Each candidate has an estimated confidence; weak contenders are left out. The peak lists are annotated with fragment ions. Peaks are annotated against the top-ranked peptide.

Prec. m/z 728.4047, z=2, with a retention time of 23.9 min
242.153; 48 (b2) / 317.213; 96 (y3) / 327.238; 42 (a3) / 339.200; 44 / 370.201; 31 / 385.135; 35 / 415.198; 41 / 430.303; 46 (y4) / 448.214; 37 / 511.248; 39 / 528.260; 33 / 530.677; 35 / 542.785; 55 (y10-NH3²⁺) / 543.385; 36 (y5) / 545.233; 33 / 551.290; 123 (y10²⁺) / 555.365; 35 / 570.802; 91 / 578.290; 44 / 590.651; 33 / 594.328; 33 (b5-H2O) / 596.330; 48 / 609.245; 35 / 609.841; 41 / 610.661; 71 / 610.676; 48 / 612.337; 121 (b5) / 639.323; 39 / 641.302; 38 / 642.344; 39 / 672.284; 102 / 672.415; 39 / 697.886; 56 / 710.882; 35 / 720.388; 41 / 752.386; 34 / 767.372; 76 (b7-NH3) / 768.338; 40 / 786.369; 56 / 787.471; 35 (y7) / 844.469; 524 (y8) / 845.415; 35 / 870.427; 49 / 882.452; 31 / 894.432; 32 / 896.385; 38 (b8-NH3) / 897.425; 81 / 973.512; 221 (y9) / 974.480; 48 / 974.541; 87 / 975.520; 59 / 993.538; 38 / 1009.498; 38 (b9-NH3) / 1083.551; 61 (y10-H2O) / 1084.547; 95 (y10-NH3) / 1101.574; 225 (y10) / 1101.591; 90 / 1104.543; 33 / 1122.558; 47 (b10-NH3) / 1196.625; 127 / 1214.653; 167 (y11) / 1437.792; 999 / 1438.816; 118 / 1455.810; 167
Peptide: QLIQEGDEILLGK (99%)
Molecular formula: C64H110N16O22 | Monoisotopic mass: 1454.7981 Da | Precursor mass error: -2.2 ppm | Neutral mass: 1454.795 Da | Peptide ends: one end was not made by the enzyme

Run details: The sample material stems from Caulobacter vibrioides. Conditions of this sample: material: whole cells (total protein fraction). Proteins were digested with trypsin. Measured on timsTOF Pro.